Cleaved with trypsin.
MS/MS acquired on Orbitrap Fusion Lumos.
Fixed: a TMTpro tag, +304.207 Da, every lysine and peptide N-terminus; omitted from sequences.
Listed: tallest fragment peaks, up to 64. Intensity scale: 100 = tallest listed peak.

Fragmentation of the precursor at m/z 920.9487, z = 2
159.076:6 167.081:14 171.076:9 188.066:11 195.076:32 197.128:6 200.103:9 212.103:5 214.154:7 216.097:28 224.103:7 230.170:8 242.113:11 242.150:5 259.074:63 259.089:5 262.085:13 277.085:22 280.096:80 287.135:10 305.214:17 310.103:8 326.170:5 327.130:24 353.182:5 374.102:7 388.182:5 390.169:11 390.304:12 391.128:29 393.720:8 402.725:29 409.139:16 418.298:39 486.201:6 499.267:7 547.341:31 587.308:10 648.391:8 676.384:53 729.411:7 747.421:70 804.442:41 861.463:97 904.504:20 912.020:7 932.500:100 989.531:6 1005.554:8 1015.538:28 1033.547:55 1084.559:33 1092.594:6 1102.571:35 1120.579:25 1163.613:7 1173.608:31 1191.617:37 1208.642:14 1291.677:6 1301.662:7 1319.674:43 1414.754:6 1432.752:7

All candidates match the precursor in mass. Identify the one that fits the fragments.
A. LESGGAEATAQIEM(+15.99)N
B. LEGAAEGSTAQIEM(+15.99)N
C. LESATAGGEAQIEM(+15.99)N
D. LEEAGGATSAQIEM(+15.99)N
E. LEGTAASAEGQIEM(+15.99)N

Choose D, LEEAGGATSAQIEM(+15.99)N.

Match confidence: almost certain
Annotated peaks: 159.08 (int. SA), 200.10 (int. AQ), 214.15 (int. QI-CO), 216.10 (y2-CH4SO), 242.15 (int. QI), 259.07 (int. EM(+15.99)-H2O), 262.09 (y2-H2O), 277.09 (int. EM(+15.99)), 280.10 (y2), 287.14 (int. SAQ), 305.21 (cleaved tag), 388.18 (int. TSAQ), 390.17 (int. IEM(+15.99)), 390.30 (a1), 391.13 (y3-H2O), 409.14 (y3), 418.30 (b1), 547.34 (b2), 648.39 (a3), 676.38 (b3), 729.41 (b4-H2O), 747.42 (b4), 804.44 (b5), 861.46 (b6), 904.50 (a7), 932.50 (b7), 1005.55 (a8), 1015.54 (b8-H2O), 1033.55 (b8), 1102.57 (b9-H2O), 1120.58 (b9), 1173.61 (b10-H2O), 1191.62 (b10), 1291.68 (a11), 1301.66 (b11-H2O), 1319.67 (b11), 1414.75 (b12-H2O), 1432.75 (b12)